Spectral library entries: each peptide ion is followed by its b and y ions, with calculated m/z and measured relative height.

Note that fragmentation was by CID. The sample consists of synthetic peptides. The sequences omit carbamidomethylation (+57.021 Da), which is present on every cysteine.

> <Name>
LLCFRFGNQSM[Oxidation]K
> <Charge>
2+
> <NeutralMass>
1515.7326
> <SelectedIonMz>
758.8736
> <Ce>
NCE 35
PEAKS
1370.634 / 0.15 = b11+
1290.572 / 0.14 = y10+
1223.599 / 0.25 = b10+
1136.567 / 0.43 = b9+
1130.541 / 0.11 = y9+
1008.508 / 0.20 = b8+
983.473 / 0.15 = y8+
894.465 / 0.20 = b7+
837.444 / 0.19 = b6+
827.372 / 0.24 = y7+
702.332 / 0.17 = y11++
690.376 / 0.49 = b5+
685.821 / 0.13 = b11++
680.303 / 0.13 = y6+
645.790 / 0.41 = y10++
623.282 / 1.00 = y5+
612.303 / 0.18 = b10++
568.787 / 0.04 = b9++
565.774 / 0.07 = y9++
534.274 / 0.06 = b4+
509.239 / 0.06 = y4+
492.240 / 0.04 = y8++
419.226 / 0.02 = b6++
414.189 / 0.01 = y7++
387.206 / 0.15 = b3+
381.180 / 0.14 = y3+
294.148 / 0.09 = y2+
227.175 / 0.04 = b2+

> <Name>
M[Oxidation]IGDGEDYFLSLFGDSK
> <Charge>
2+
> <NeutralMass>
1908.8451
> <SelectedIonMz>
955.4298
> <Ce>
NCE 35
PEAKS
1763.747 / 0.04 = b16+
1762.817 / 0.01 = y16+
1676.715 / 0.13 = b15+
1649.733 / 0.56 = y15+
1592.712 / 0.10 = y14+
1561.688 / 0.03 = b14+
1504.667 / 0.19 = b13+
1477.685 / 0.35 = y13+
1420.663 / 0.09 = y12+
1357.598 / 0.15 = b12+
1291.620 / 0.46 = y11+
1244.514 / 0.13 = b11+
1176.594 / 0.40 = y10+
1157.482 / 0.31 = b10+
1044.398 / 0.16 = b9+
1013.530 / 0.56 = y9+
897.329 / 0.18 = b8+
881.912 / 0.03 = y16++
866.462 / 0.52 = y8+
825.370 / 0.13 = y15++
796.859 / 0.01 = y14++
753.378 / 1.00 = y7+
739.346 / 0.01 = y13++
734.266 / 0.13 = b7+
710.835 / 0.01 = y12++
666.346 / 0.31 = y6+
646.314 / 0.01 = y11++
619.239 / 0.09 = b6+
588.800 / 0.01 = y10++
553.262 / 0.49 = y5+
507.269 / 0.01 = y9++
490.197 / 0.01 = b5+
433.175 / 0.09 = b4+
406.193 / 0.22 = y4+
349.172 / 0.02 = y3+
318.148 / 0.03 = b3+

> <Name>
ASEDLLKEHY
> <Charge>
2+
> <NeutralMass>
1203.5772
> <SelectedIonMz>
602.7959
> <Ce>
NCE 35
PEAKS
1133.547 / 0.01 = y9+
1046.515 / 0.07 = y8+
1023.511 / 0.09 = b9+
917.473 / 0.21 = y7+
886.452 / 0.19 = b8+
802.446 / 0.25 = y6+
757.409 / 0.03 = b7+
689.362 / 0.46 = y5+
629.314 / 0.11 = b6+
576.278 / 0.47 = y4+
567.277 / 0.38 = y9++
523.761 / 0.30 = y8++
516.230 / 0.13 = b5+
512.259 / 1.00 = b9++
459.240 / 0.17 = y7++
448.183 / 0.13 = y3+
403.146 / 0.13 = b4+
401.727 / 0.03 = y6++
379.208 / 0.01 = b7++
345.184 / 0.01 = y5++
319.140 / 0.14 = y2+
288.119 / 0.01 = b3+
182.081 / 0.02 = y1+

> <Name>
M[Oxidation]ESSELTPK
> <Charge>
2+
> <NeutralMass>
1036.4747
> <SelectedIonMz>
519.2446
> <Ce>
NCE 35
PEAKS
891.376 / 0.05 = b8+
890.447 / 0.07 = y8+
794.324 / 0.20 = b7+
761.404 / 1.00 = y7+
693.276 / 0.10 = b6+
674.372 / 0.30 = y6+
587.340 / 0.07 = y5+
580.192 / 0.05 = b5+
458.297 / 0.13 = y4+
451.149 / 0.03 = b4+
445.727 / 0.01 = y8++
381.206 / 0.01 = y7++
364.117 / 0.10 = b3+
345.213 / 0.37 = y3+
337.690 / 0.01 = y6++
294.174 / 0.01 = y5++
277.085 / 0.32 = b2+
244.166 / 0.34 = y2+
147.113 / 0.01 = y1+

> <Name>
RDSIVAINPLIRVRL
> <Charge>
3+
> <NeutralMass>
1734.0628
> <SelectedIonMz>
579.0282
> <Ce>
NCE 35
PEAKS
1447.874 / 0.01 = b13+
1348.806 / 0.01 = b12+
1263.826 / 0.01 = y11+
1192.705 / 0.01 = b11+
1164.758 / 0.01 = y10+
1093.720 / 0.01 = y9+
1079.621 / 0.02 = b10+
980.636 / 0.03 = y8+
966.537 / 0.01 = b9+
869.484 / 0.46 = b8+
866.593 / 0.10 = y7+
802.491 / 0.09 = b14++
789.988 / 0.56 = y14++
769.541 / 0.02 = y6+
755.441 / 0.47 = b7+
732.475 / 1.00 = y13++
724.441 / 0.26 = b13++
688.959 / 0.22 = y12++
674.907 / 0.24 = b12++
656.457 / 0.07 = y5+
642.357 / 0.91 = b6+
632.417 / 0.17 = y11++
596.856 / 0.03 = b11++
582.882 / 0.06 = y10++
571.320 / 0.22 = b5+
547.364 / 0.10 = y9++
543.373 / 0.20 = y4+
490.822 / 0.08 = y8++
483.772 / 0.09 = b9++
472.251 / 0.12 = b4+
435.246 / 0.07 = b8++
433.800 / 0.14 = y7++
387.271 / 0.08 = y3+
385.274 / 0.02 = y6++
378.224 / 0.09 = b7++
359.167 / 0.05 = b3+
328.732 / 0.02 = y5++
321.682 / 0.08 = b6++
288.203 / 0.02 = y2+
286.164 / 0.02 = b5++
272.190 / 0.15 = y4++
272.135 / 0.15 = b2+
194.139 / 0.01 = y3++

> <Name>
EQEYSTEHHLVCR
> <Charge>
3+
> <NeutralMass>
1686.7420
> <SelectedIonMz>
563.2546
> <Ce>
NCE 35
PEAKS
1138.542 / 0.01 = y9+
1004.396 / 0.01 = b8+
950.463 / 0.01 = y7+
867.337 / 0.01 = b7+
821.420 / 0.01 = y6+
779.857 / 0.01 = y12++
757.322 / 0.02 = b12++
738.294 / 0.01 = b6+
715.828 / 0.86 = y11++
684.361 / 0.07 = y5+
677.307 / 0.01 = b11++
651.306 / 0.94 = y10++
637.246 / 0.01 = b5+
627.773 / 0.01 = b10++
571.231 / 0.03 = b9++
569.775 / 1.00 = y9++
550.214 / 0.01 = b4+
547.302 / 0.09 = y4+
526.259 / 0.43 = y8++
475.735 / 0.13 = y7++
434.218 / 0.16 = y3+
411.214 / 0.16 = y6++
387.151 / 0.01 = b3+
342.684 / 0.05 = y5++
335.150 / 0.02 = y2+
274.155 / 0.01 = y4++
258.108 / 0.03 = b2+
175.119 / 0.01 = y1+

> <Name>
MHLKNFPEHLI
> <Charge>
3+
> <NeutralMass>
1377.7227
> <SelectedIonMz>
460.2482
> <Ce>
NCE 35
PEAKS
1110.631 / 0.01 = y9+
997.547 / 0.03 = y8+
997.492 / 0.03 = b8+
869.452 / 0.07 = y7+
868.450 / 0.01 = b7+
771.397 / 0.11 = b6+
755.409 / 0.08 = y6+
624.348 / 1.00 = y10++
624.329 / 1.00 = b5+
624.321 / 1.00 = b10++
608.340 / 0.74 = y5+
567.779 / 0.95 = b9++
555.819 / 0.77 = y9++
511.287 / 0.09 = y4+
510.286 / 0.06 = b4+
499.277 / 0.16 = y8++
499.250 / 0.16 = b8++
435.229 / 0.09 = y7++
434.729 / 0.09 = b7++
386.202 / 0.43 = b6++
382.245 / 0.23 = y3+
382.191 / 0.23 = b3+
378.208 / 0.21 = y6++
304.674 / 0.25 = y5++
269.107 / 0.61 = b2+
256.147 / 0.04 = y4++
245.186 / 0.16 = y2+
132.102 / 0.01 = y1+

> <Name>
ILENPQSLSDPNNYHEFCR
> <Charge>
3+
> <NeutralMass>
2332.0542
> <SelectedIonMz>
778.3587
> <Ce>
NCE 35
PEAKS
1585.749 / 0.01 = b14+
1438.580 / 0.01 = y11+
1422.686 / 0.01 = b13+
1351.548 / 0.01 = y10+
1236.521 / 0.07 = y9+
1194.600 / 0.01 = b11+
1139.469 / 0.01 = y8+
1110.492 / 0.07 = y18++
1097.547 / 0.13 = b10+
1079.979 / 0.04 = b18++
1053.950 / 0.56 = y17++
1025.426 / 0.03 = y7+
999.963 / 0.01 = b17++
989.429 / 0.42 = y16++
982.520 / 0.03 = b9+
932.408 / 1.00 = y15++
926.429 / 0.01 = b16++
911.383 / 0.01 = y6+
895.488 / 0.10 = b8+
861.908 / 0.02 = b15++
819.852 / 0.17 = y13++
782.404 / 0.01 = b7+
748.320 / 0.04 = y5+
719.794 / 0.20 = y11++
695.372 / 0.03 = b6+
676.278 / 0.10 = y10++
618.764 / 0.68 = y9++
611.261 / 0.03 = y4+
567.314 / 0.02 = b5+
513.217 / 0.01 = y7++
482.218 / 0.02 = y3+
470.261 / 0.09 = b4+
456.195 / 0.02 = y6++
374.663 / 0.01 = y5++
356.218 / 0.04 = b3+
335.150 / 0.01 = y2+
306.134 / 0.01 = y4++
227.175 / 0.04 = b2+

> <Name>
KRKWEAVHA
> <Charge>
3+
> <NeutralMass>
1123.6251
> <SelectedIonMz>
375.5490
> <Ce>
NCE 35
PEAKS
898.526 / 0.01 = b7+
840.436 / 0.01 = y7+
799.457 / 0.01 = b6+
728.420 / 0.01 = b5+
712.341 / 0.03 = y6+
599.378 / 0.01 = b4+
526.262 / 0.08 = y5+
518.296 / 1.00 = b8++
498.772 / 0.10 = y8++
449.767 / 0.37 = b7++
420.722 / 0.05 = y7++
413.298 / 0.10 = b3+
400.232 / 0.03 = b6++
397.219 / 0.16 = y4+
364.714 / 0.19 = b5++
356.674 / 0.23 = y6++
326.182 / 0.05 = y3+
300.192 / 0.06 = b4++
285.203 / 0.03 = b2+
227.114 / 0.09 = y2+
207.153 / 0.02 = b3++
199.113 / 0.06 = y4++
143.105 / 0.01 = b2++

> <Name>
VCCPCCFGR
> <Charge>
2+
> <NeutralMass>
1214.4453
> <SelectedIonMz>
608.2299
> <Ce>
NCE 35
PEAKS
1116.384 / 0.01 = y8+
1041.341 / 0.02 = b8+
984.319 / 0.05 = b7+
956.354 / 0.92 = y7+
837.251 / 0.03 = b6+
796.323 / 1.00 = y6+
699.270 / 0.02 = y5+
677.220 / 0.03 = b5+
558.696 / 0.30 = y8++
539.240 / 0.06 = y4+
517.190 / 0.01 = b4+
478.680 / 0.44 = y7++
420.137 / 0.30 = b3+
398.665 / 0.02 = y6++
379.209 / 0.05 = y3+
350.139 / 0.01 = y5++
270.123 / 0.01 = y4++
260.106 / 0.23 = b2+
232.140 / 0.07 = y2+
175.119 / 0.01 = y1+

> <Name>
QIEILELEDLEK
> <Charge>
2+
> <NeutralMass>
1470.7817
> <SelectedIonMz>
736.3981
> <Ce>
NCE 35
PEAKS
1343.730 / 0.02 = y11+
1325.683 / 0.05 = b11+
1230.646 / 0.43 = y10+
1196.641 / 0.03 = b10+
1101.604 / 0.22 = y9+
1083.557 / 0.04 = b9+
988.520 / 1.00 = y8+
968.530 / 0.08 = b8+
875.436 / 0.96 = y7+
839.487 / 0.09 = b7+
746.393 / 0.65 = y6+
672.369 / 0.01 = y11++
633.309 / 0.43 = y5+
615.827 / 0.05 = y10++
597.361 / 0.10 = b5+
551.306 / 0.04 = y9++
504.266 / 0.33 = y4+
494.763 / 0.01 = y8++
484.277 / 0.10 = b4+
438.221 / 0.02 = y7++
389.239 / 0.08 = y3+
371.193 / 0.10 = b3+
276.155 / 0.04 = y2+
242.150 / 0.06 = b2+

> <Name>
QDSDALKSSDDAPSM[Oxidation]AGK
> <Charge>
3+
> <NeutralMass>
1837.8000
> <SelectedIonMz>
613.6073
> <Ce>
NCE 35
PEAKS
1233.523 / 0.01 = b12+
1162.486 / 0.01 = b11+
1081.447 / 0.07 = y11+
1047.459 / 0.01 = b10+
994.415 / 0.05 = y10+
932.432 / 0.01 = b9+
907.383 / 0.07 = y9+
855.878 / 0.09 = y17++
846.854 / 0.04 = b17++
845.400 / 0.01 = b8+
818.344 / 0.01 = b16++
798.365 / 0.52 = y16++
792.356 / 0.22 = y8+
782.825 / 0.01 = b15++
758.368 / 0.02 = b7+
754.849 / 0.11 = y15++
697.335 / 0.30 = y14++
677.329 / 0.23 = y7+
665.792 / 0.01 = b13++
661.816 / 0.17 = y13++
630.273 / 0.04 = b6+
617.265 / 0.01 = b12++
606.292 / 1.00 = y6+
605.274 / 0.20 = y12++
581.747 / 0.11 = b11++
541.227 / 0.06 = y11++
524.233 / 0.07 = b10++
517.189 / 0.02 = b5+
509.239 / 0.11 = y5+
497.711 / 0.02 = y10++
466.720 / 0.01 = b9++
454.195 / 0.02 = y9++
446.152 / 0.02 = b4+
423.204 / 0.01 = b8++
422.207 / 0.02 = y4+
396.681 / 0.02 = y8++
379.688 / 0.01 = b7++
339.168 / 0.07 = y7++
331.125 / 0.01 = b3+
303.649 / 0.38 = y6++
275.171 / 0.03 = y3+
255.123 / 0.01 = y5++
244.093 / 0.04 = b2+
204.134 / 0.01 = y2+

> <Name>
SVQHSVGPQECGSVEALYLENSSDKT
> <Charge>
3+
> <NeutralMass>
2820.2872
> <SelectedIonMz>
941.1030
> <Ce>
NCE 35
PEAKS
1928.881 / 0.01 = b18+
1772.801 / 0.01 = y16+
1765.817 / 0.02 = b17+
1652.733 / 0.01 = b16+
1581.696 / 0.02 = b15+
1555.749 / 0.02 = y14+
1468.717 / 0.01 = y13+
1452.654 / 0.04 = b14+
1369.648 / 0.18 = y12+
1353.585 / 0.05 = b13+
1351.622 / 0.18 = b25++
1318.101 / 0.02 = y24++
1266.553 / 0.02 = b12+
1254.071 / 0.01 = y23++
1240.606 / 0.14 = y11+
1230.061 / 0.21 = b23++
1209.532 / 0.02 = b11+
1185.542 / 0.01 = y22++
1169.568 / 0.18 = y10+
1143.029 / 0.28 = b21++
1142.026 / 0.01 = y21++
1092.492 / 0.07 = y20++
1056.484 / 0.59 = y9+
1049.501 / 0.09 = b10+
1021.486 / 0.38 = b19++
1015.455 / 0.02 = y18++
951.425 / 0.04 = y17++
920.458 / 0.10 = b9+
893.421 / 0.42 = y8+
886.904 / 0.04 = y16++
883.412 / 1.00 = b17++
826.870 / 0.35 = b16++
792.400 / 0.14 = b8+
791.352 / 0.22 = b15++
780.337 / 0.37 = y7+
778.378 / 0.02 = y14++
726.830 / 0.18 = b14++
695.347 / 0.09 = b7+
677.296 / 0.08 = b13++
651.294 / 0.27 = y6+
638.326 / 0.10 = b6+
605.269 / 0.04 = b11++
585.288 / 0.02 = y10++
539.257 / 0.05 = b5+
537.251 / 0.10 = y5+
525.254 / 0.04 = b10++
452.225 / 0.02 = b4+
450.219 / 0.05 = y4+
447.214 / 0.01 = y8++
390.672 / 0.01 = y7++
363.187 / 0.03 = y3+
348.177 / 0.01 = b7++
326.151 / 0.01 = y6++
315.166 / 0.01 = b3+

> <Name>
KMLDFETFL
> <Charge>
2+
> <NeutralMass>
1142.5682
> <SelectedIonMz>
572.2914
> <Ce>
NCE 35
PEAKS
1015.480 / 0.01 = y8+
1012.481 / 1.00 = b8+
884.440 / 0.11 = y7+
865.412 / 0.70 = b7+
771.356 / 0.10 = y6+
764.365 / 0.41 = b6+
656.329 / 0.13 = y5+
635.322 / 0.40 = b5+
509.261 / 0.29 = y4+
506.744 / 0.69 = b8++
488.254 / 0.22 = b4+
433.210 / 0.04 = b7++
382.686 / 0.01 = b6++
380.218 / 0.19 = y3+
373.227 / 0.16 = b3+
318.165 / 0.01 = b5++
279.170 / 0.37 = y2+
260.143 / 0.03 = b2+